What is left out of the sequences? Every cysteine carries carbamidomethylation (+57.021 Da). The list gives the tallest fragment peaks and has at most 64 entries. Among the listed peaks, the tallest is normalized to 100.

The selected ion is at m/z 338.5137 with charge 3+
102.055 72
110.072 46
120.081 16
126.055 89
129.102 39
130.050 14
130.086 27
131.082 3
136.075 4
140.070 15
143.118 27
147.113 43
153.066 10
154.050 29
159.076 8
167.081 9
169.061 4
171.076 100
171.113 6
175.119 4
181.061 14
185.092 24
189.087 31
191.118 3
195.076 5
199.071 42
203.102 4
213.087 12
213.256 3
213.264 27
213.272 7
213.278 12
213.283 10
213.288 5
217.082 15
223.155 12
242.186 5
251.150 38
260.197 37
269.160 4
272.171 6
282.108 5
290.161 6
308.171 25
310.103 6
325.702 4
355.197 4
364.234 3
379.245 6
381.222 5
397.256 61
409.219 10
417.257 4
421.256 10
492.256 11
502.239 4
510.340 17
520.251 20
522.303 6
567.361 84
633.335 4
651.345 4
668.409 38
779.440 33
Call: ESETGLHLK
Probability: 99%
Other contenders: n/a
PTMs: none
Molecular formula: C43H72N12O16
Monoisotopic mass: 1012.5189 Da
Backbone bonds with an ion: 7 of 8
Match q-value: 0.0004
Assigned peaks: {"147.113": "y1 +K", "260.197": "y2 +L", "397.256": "y3 +H", "510.340": "y4 +L", "567.361": "y5 +G", "668.409": "y6 +T", "217.082": "b2 +ES", "129.102": "y1-H2O", "130.086": "y1-NH3", "242.186": "y2-H2O", "379.245": "y3-H2O", "325.702": "y6-H2O^2", "779.440": "y7-H2O", "199.071": "b2-H2O", "102.055": "a1", "189.087": "a2", "131.082": "internal TG-CO", "143.118": "internal GL-CO", "159.076": "internal TG", "171.113": "internal GL", "223.155": "internal LH-CO", "251.150": "internal LH", "308.171": "internal GLH", "364.234": "internal LHL", "409.219": "internal TGLH", "421.256": "internal GLHL", "110.072": "imm H"}

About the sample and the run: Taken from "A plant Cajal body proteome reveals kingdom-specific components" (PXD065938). The sample originates from Nicotiana benthamiana. Experimental condition: material: leaf; extract: streptavidin-enriched biotinylated proteins; treatment: biotin labelling; method: Q Exactive HF, top7; pooled peak list. Digestion of the proteins employed trypsin. Charge deconvolution was applied to those fragments whose charge was readable.